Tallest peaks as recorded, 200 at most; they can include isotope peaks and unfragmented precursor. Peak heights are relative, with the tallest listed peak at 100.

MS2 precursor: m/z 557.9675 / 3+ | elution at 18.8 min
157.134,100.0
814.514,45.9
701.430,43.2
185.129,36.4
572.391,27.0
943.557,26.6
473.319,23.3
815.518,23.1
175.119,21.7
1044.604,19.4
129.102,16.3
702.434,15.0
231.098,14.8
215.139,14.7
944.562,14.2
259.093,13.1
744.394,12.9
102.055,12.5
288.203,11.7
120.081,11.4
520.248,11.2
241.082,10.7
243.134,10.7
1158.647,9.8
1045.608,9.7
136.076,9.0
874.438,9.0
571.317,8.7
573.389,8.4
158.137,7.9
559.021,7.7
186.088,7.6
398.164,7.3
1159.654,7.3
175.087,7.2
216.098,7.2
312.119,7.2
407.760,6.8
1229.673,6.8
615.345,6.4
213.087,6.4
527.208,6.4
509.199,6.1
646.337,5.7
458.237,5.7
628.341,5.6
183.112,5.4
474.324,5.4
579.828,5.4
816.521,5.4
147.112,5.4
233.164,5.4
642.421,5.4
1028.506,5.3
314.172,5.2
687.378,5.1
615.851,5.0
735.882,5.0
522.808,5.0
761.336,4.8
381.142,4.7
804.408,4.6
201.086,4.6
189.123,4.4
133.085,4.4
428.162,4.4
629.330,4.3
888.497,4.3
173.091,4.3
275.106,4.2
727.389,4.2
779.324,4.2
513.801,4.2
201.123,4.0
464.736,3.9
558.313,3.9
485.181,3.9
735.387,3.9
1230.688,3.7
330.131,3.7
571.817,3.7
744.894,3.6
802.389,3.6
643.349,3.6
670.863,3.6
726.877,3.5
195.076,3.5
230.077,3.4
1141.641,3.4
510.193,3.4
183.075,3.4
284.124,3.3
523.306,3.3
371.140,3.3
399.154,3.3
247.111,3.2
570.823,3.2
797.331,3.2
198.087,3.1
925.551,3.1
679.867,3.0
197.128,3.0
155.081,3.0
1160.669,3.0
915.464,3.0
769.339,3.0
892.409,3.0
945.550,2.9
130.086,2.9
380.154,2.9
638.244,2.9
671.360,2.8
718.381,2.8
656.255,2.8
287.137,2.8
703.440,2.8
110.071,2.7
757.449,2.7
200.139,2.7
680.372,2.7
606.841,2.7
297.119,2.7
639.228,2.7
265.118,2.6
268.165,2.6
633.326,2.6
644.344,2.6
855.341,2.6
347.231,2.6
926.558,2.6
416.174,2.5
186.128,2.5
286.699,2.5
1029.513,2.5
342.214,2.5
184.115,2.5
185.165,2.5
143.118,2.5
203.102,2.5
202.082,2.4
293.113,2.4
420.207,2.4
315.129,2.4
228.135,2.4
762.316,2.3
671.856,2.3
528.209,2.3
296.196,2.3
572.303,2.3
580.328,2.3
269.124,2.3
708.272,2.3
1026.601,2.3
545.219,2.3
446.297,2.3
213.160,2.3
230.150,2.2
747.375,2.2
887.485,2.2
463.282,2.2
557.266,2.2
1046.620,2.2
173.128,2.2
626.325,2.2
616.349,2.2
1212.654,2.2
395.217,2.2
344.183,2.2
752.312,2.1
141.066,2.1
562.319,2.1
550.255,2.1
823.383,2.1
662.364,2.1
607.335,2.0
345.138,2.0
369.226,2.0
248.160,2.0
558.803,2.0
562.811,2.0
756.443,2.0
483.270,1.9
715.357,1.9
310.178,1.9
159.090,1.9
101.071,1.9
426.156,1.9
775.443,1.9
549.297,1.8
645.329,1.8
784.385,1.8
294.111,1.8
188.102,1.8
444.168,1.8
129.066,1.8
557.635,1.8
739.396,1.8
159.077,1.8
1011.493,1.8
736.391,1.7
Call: ALEEANTELEVK[Carbamidomethyl]IR
Estimated probability: 0.90
PTMs: carbamidomethylation on K12
Formula: C71H122N20O26
Intensity explained: 62%
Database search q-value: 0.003
Order not shown by the fragments: A1-L2
Identified fragments:
y1 175.119
y2 288.203
y3 473.319
y4 572.391
y4^2 286.699
y5 701.430
y6 814.514
y6^2 407.760
y7 943.557
y8 1044.604
y8^2 522.808
y9 1158.647
y9^2 579.828
y10^2 615.345
y11^2 679.867
y12^2 744.394
b2 185.129
b3 314.172
y5-H2O^2 342.214
y7-H2O 925.551
y8-H2O 1026.601
y8-H2O^2 513.801
y9-H2O^2 570.823
y9-NH3^2 571.317
y10-NH3 1212.654
y11-H2O^2 670.863
y12-H2O^2 735.387
y12-NH3^2 735.882
a2 157.134
int(EA-CO) 173.091
int(EA-H2O) 183.075
int(AN) 186.088
int(NT-CO) 188.102
int(NT-H2O) 198.087
int(EA) 201.086
int(TE-CO) 203.102
int(TE-H2O) 213.087
int(LE-CO) 215.139
int(NT) 216.098
int(TE) 231.098
int(EE-H2O) 241.082
int(LE) 243.134
int(EE) 259.093
int(ANT-H2O) 269.124
int(ANT) 287.137
int(EAN-H2O) 297.119
int(EEA-H2O) 312.119
int(EAN) 315.129
int(EEA) 330.131
int(TEL) 344.183
int(NTE) 345.138
imm E 102.055
a2 iso1 158.137
y3 iso1 474.324
y8^2 iso1 523.306
y9-NH3^2 iso1 571.817
y4 iso1 573.389
y9^2 iso1 580.328
y10^2 iso1 615.851
y10^2 iso2 616.349
y11-H2O^2 iso1 671.360
y11-H2O^2 iso2 671.856
y11^2 iso1 680.372
y5 iso1 702.434
y5 iso2 703.440
y12^2 iso1 744.894
y6 iso1 815.518
y6 iso2 816.521
y7-H2O iso1 926.558
y7 iso1 944.562
y8 iso1 1045.608
y8 iso2 1046.620
y9 iso1 1159.654

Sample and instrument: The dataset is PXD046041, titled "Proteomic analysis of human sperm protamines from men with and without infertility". Derived from Homo sapiens. Experimental condition: material: sperm; extract: acid-extracted protamines, gel bands of protamine 1 and 2. Enzyme used for proteolysis: trypsin. Instrument: Orbitrap Fusion Lumos.